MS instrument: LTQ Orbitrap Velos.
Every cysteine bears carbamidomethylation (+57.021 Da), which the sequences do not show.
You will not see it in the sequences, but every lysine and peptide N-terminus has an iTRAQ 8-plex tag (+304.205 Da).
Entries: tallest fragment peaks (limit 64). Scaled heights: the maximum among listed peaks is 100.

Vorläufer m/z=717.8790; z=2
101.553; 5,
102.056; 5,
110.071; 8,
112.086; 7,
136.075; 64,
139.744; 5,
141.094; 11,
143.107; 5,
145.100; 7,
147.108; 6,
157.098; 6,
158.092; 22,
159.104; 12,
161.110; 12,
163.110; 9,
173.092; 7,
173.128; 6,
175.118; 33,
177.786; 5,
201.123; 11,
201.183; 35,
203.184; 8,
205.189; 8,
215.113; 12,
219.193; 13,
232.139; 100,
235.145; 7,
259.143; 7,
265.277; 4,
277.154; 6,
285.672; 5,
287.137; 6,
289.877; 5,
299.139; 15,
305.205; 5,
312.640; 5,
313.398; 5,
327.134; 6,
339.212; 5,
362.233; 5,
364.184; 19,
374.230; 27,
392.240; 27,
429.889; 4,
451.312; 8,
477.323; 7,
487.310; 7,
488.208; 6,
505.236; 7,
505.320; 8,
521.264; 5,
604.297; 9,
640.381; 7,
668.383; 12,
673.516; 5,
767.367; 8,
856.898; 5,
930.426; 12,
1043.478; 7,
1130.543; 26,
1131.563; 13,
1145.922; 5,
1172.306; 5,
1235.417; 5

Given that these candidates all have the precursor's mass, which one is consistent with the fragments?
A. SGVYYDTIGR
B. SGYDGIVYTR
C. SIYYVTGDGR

The answer is SIYYVTGDGR, option C.

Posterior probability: 99%
Matched peaks: 232.14 = y2 | 136.08 = imm(Y) | 175.12 = y1 | 392.24 = b1 | 158.09 = y1-NH3 | 364.18 = internal YVT | 299.14 = internal YY-CO | 215.11 = y2-NH3 | 668.38 = b3 | 930.43 = y8 | 201.12 = internal VT | 604.30 = y6 | 505.32 = b2 | 767.37 = y7 | 1043.48 = y9 | 112.09 = imm(R-NH3) | 477.32 = a2 | 640.38 = a3 | 505.24 = y5 | 487.31 = b2-H2O | 327.13 = internal YY | 173.13 = internal VT-CO | 277.15 = internal IY | 488.21 = y5-NH3 | 305.21 = cleaved tag